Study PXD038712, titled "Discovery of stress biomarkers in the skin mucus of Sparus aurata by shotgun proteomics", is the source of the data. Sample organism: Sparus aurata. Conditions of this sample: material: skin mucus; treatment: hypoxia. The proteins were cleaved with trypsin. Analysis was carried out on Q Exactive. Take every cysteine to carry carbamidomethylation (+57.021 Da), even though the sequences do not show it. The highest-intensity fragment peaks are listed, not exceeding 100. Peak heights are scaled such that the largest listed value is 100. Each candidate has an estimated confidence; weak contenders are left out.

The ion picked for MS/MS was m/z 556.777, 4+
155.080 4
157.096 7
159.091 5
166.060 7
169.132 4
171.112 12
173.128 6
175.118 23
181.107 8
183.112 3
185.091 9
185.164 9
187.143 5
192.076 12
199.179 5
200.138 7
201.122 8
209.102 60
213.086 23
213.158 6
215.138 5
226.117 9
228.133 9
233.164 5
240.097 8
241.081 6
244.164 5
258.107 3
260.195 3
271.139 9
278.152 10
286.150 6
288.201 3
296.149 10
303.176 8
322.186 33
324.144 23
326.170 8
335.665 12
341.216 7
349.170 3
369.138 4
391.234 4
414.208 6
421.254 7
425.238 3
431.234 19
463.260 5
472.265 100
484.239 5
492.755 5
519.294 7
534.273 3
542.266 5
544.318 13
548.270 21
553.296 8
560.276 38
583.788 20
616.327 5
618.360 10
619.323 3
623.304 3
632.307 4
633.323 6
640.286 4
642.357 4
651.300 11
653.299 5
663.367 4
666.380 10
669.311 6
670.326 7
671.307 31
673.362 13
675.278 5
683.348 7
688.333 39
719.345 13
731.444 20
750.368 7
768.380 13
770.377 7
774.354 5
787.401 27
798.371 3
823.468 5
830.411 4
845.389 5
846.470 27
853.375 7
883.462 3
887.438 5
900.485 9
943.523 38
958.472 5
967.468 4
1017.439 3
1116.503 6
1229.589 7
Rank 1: AHIVFDFHQAVDGVQEQQR (0.99)
Modified residues: none | Bonds covered: 15 of 18 | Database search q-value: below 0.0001 | Protein match: Adenylosuccinate synthetase isozyme 2 (ADSS2, A0A671YIF1) | Position in protein: 180-198 | Protein's organism: Sparus aurata | Precursor neutral mass: 2223.079 Da
Ions assigned:
- b2, 209.102
- y5, 688.333
- y4, 560.276
- b3, 322.186
- y5-NH3, 671.307
- y6, 787.401
- y1, 175.118
- b9++, 548.270
- b10++, 583.788
- y3, 431.234
- b13++, 719.345
- y5-H2O++, 335.665
- y2, 303.176
- a2, 181.107
- y6-NH3, 770.377
- y5-H2O, 670.326
- b4, 421.254
- b6, 683.348
- y3-NH3, 414.208
- y2-NH3, 286.150
- b11++, 633.323
- b8++, 484.239
- y4-H2O, 542.266
- b7, 830.411
- b8, 967.468